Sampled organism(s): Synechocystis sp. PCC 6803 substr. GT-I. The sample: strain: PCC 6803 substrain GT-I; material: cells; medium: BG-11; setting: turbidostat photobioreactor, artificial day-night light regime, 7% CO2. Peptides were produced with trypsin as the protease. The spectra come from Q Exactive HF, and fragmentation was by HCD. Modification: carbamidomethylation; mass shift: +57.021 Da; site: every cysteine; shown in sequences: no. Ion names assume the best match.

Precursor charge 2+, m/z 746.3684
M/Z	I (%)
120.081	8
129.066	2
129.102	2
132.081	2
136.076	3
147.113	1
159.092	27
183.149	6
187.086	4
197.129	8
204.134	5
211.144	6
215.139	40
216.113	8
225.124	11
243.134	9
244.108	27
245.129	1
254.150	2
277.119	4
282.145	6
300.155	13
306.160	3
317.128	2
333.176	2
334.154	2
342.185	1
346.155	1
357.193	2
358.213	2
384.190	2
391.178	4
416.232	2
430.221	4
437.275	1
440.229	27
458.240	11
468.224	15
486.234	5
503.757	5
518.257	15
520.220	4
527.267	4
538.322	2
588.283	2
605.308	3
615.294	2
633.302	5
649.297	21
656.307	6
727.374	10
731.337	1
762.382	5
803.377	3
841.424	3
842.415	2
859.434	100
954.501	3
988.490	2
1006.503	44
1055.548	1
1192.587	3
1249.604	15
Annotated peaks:
y1 +K	147.113
y2 +G	204.134
y3 +E	333.176
y5 +GQ	518.257
y6 +M	649.297
y7 +I	762.382
y8 +P	859.434
y8++	430.221
y9 +F	1006.503
y9++	503.757
y10 +W	1192.587
y11 +G	1249.604
b2 +EI	243.134
b3 +G	300.155
b4 +W	486.234
b5 +F	633.302
y1-H2O	129.102
y8-H2O	841.424
y8-NH3	842.415
y9-H2O	988.490
y10-NH3++	588.283
b2-H2O	225.124
b3-H2O	282.145
b4-H2O	468.224
b5-H2O	615.294
a2	215.139
a4	458.240
a5	605.308
internal PI-CO	183.149
internal PI	211.144
internal GW-CO	216.113
internal GW	244.108
internal FP	245.129
internal WF-CO	306.160
internal MGQ	317.128
internal WF	334.154
internal PIM	342.185
internal IGW	357.193
internal FPI	358.213
internal GWF	391.178
internal PIMGQ	527.267
internal PIMGQE	656.307
imm. F	120.081
imm. W	159.092
Best candidate: EIGWFPIMGQEGK - high, 99%
Mods: none; Theoretical neutral mass: 1490.7228 Da; Mass error: -0.4 ppm; Explained intensity: 85%; Cleavages seen: 10 of 12; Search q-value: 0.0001; Protein's organism: Synechocystis sp.